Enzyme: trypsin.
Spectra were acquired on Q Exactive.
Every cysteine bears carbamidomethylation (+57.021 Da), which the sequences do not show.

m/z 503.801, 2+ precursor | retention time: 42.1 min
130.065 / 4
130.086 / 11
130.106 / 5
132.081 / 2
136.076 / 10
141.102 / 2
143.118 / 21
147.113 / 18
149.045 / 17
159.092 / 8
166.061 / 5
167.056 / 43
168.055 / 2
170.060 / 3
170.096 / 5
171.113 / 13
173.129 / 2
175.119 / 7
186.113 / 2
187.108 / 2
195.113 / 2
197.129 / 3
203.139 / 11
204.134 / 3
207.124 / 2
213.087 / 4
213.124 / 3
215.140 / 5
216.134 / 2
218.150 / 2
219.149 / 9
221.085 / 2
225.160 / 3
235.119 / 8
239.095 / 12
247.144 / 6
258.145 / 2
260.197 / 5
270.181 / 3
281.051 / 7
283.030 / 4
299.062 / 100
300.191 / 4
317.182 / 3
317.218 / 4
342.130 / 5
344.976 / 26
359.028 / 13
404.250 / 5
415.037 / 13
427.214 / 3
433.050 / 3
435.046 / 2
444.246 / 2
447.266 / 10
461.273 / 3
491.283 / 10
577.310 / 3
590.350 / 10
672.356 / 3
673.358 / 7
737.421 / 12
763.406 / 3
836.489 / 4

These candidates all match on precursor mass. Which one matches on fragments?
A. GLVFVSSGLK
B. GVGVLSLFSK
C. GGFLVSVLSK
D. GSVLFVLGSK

The answer is GLVFVSSGLK, option A.

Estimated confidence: near certain, 99%
Fragment annotation:
ion	m/z
y1-NH3	130.086
a2	143.118
y1	147.113
b2	171.113
int SGL	258.145
y2	260.197
b3	270.181
y3-NH3	300.191
y3	317.218
y4	404.250
y5	491.283
y6	590.350
y7	737.421
y8	836.489